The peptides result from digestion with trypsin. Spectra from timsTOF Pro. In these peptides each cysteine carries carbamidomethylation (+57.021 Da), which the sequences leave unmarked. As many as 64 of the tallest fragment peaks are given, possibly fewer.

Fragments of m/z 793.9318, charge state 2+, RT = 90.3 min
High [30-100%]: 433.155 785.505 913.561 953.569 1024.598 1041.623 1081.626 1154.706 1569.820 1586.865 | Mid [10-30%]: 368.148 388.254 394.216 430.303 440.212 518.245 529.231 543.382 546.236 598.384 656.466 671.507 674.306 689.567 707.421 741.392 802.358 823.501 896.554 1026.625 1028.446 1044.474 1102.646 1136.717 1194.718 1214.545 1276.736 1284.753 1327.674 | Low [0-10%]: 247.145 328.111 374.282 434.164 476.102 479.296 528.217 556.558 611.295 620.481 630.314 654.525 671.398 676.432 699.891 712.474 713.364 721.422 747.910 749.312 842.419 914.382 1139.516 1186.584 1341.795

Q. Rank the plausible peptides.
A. SSEELQQELLGLLK (0.99)

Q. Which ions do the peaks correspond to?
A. [(430.303, "y4"), (543.382, "y5 +L"), (656.466, "y6 +L"), (785.505, "y7 +E"), (913.561, "y8 +Q"), (1041.623, "y9 +Q"), (1154.706, "y10 +L"), (433.155, "b4"), (546.236, "b5 +L"), (674.306, "b6 +Q"), (802.358, "b7 +Q"), (1044.474, "b9 +EL"), (1327.674, "b12 +LGL"), (896.554, "y8-NH3"), (1024.598, "y9-NH3"), (1136.717, "y10-H2O"), (528.217, "b5-H2O"), (914.382, "b8-NH3"), (518.245, "a5")]

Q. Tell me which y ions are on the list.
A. y4, y5, y6, y7, y8, y9 and y10.